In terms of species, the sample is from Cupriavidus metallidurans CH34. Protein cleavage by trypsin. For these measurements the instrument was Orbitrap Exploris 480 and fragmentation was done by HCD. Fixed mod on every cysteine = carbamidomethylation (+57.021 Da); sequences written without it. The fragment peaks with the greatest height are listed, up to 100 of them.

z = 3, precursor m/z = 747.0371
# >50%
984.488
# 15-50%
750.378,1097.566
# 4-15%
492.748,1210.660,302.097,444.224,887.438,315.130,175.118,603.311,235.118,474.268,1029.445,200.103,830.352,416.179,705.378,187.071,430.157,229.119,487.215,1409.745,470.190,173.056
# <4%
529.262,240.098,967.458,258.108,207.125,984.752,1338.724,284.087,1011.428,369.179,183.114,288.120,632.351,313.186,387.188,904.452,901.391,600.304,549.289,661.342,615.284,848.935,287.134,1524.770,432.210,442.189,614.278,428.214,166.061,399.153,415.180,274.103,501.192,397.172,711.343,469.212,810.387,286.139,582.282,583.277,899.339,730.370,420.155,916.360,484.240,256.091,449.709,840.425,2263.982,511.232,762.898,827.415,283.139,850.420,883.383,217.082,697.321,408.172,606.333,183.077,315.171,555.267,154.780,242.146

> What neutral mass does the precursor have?
2238.089 Da; that is (m/z − 1.00728) times 3.

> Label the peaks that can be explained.
m/z 175.118: y1
m/z 474.268: y4
m/z 603.311: y5
m/z 750.378: y6
m/z 887.438: y7
m/z 444.224: y7 2+
m/z 984.488: y8
m/z 492.748: y8 2+
m/z 1097.566: y9
m/z 549.289: y9 2+
m/z 1210.660: y10
m/z 1338.724: y11
m/z 1409.745: y12
m/z 705.378: y12 2+
m/z 1524.770: y13
m/z 762.898: y13 2+
m/z 848.935: y15 2+
m/z 229.119: b2
m/z 286.139: b3
m/z 415.180: b4
m/z 614.278: b6
m/z 830.352: b8
m/z 901.391: b9
m/z 1029.445: b10
m/z 287.134: y2-NH3
m/z 967.458: y8-NH3
m/z 484.240: y8-NH3 2+
m/z 661.342: y11-NH3 2+
m/z 840.425: y15-NH3 2+
m/z 904.452: y16-NH3 2+
m/z 397.172: b4-H2O
m/z 697.321: b7-H2O
m/z 883.383: b9-H2O
m/z 1011.428: b10-H2O
m/z 810.387: b15-NH3 2+
m/z 387.188: a4
m/z 173.056: N[+0.9840]G internal
m/z 187.071: GE internal
m/z 200.103: QA internal
m/z 207.125: PH-CO internal
m/z 217.082: TD internal
m/z 235.118: PH internal
m/z 240.098: EQ-H2O internal
m/z 258.108: EQ internal
m/z 284.087: N[+0.9840]GE-H2O internal
m/z 288.120: ATD internal
m/z 302.097: N[+0.9840]GE internal
m/z 313.186: AQL internal
m/z 315.130: GEQ internal
m/z 416.179: QATD internal
m/z 428.214: DAQL internal
m/z 430.157: N[+0.9840]GEQ internal
m/z 511.232: PHFE internal

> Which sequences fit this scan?
LN[+0.9840]GEQATDAQLLPHFEAVER (prob. 98%)

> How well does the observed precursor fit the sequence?
The calculated m/z equals 747.0378; accordingly, the error equals -1.0 ppm.